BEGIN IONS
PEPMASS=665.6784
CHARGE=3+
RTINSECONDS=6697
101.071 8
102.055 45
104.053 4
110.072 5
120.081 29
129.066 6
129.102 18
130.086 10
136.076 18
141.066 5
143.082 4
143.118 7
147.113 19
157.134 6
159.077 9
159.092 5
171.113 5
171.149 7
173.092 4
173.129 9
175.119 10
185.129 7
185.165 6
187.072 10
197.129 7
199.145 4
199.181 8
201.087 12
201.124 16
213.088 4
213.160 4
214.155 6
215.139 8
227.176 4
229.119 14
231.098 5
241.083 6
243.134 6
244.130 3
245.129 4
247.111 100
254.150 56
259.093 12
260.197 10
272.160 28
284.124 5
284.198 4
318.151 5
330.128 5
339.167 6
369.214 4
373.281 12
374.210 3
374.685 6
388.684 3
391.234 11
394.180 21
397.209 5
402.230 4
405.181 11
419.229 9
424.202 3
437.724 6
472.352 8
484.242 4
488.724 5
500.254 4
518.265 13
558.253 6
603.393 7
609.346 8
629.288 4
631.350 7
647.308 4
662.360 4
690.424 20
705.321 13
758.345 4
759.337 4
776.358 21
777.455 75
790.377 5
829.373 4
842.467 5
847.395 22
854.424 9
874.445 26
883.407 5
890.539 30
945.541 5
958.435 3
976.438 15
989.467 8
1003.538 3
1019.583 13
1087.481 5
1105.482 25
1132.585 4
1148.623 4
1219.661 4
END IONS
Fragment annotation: 147.113: y1; 260.197: y2; 373.281: y3; 472.352: y4; 603.393: y5; 690.424: y6; 777.455: y7; 890.539: y8; 1019.583: y9; 1148.623: y10; 1219.661: y11; 187.072: b2; 558.253: b5; 705.321: b6; 776.358: b7; 388.684: b7^2; 847.395: b8; 424.202: b8^2; 976.438: b9; 488.724: b9^2; 1105.482: b10; 129.102: y1-H2O; 130.086: y1-NH3; 758.345: b7-H2O; 759.337: b7-NH3; 958.435: b9-H2O; 159.077: a2; 318.151: int(SMV); 330.128: int(AEE); 405.181: int(SSMV); 101.071: imm(Q); 102.055: imm(E); 104.053: imm(M); 120.081: imm(F)
Peptide candidates:
#1 GEDKQFAAEEISSMVLIK | 99%
Chemical formula: C87H143N21O30S; Monoisotopic mass: 1994.0030 Da; Cleavages seen: 14 of 17

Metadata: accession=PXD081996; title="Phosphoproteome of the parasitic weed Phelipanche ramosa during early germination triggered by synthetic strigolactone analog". The study examines protein phosphorylation changes in conditioned seeds of the root parasitic weed branched broomrape during early germination induced by the synthetic strigolactone analog rac-GR24. Conditioned seeds were treated with GR24 or water for 30 min and 6 h, and peptides before and after phosphopeptide enrichment were profiled. Only one run is deposited here. Sample conditions: organism: Phelipanche ramosa; material: seeds. Peptides were generated by digestion with trypsin. Fragmentation was carried out by HCD, with Orbitrap Exploris 240 as the instrument.